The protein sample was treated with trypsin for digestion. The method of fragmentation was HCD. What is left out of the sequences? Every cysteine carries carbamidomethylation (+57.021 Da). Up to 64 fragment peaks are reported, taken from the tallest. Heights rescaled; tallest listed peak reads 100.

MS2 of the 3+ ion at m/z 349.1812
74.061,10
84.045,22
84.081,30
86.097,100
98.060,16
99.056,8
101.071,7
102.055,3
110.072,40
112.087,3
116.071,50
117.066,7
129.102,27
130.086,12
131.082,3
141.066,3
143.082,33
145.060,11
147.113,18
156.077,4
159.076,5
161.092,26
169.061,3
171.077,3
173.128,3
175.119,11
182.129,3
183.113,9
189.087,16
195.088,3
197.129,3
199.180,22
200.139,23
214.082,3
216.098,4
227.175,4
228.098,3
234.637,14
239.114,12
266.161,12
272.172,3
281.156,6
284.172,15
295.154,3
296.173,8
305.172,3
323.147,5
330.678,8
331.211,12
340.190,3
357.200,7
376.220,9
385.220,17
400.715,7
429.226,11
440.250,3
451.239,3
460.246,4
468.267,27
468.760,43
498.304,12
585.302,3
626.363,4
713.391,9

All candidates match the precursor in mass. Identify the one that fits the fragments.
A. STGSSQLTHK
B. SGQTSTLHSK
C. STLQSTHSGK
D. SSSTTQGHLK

Answer: A

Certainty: very strong
Marked peaks: {"74.061": "y1 2+", "84.045": "imm. Q-NH3", "84.081": "imm. K-NH3", "86.097": "imm. L/I", "101.071": "imm. Q", "110.072": "imm. H", "129.102": "y1-H2O", "130.086": "y1-NH3", "147.113": "y1", "161.092": "a2", "171.077": "b2-H2O", "189.087": "b2", "228.098": "b3-H2O", "266.161": "y2-H2O", "284.172": "y2", "305.172": "y5-NH3 2+", "357.200": "y6 2+", "385.220": "y3", "400.715": "y7 2+", "429.226": "y8 2+", "498.304": "y4", "626.363": "y5", "713.391": "y6"}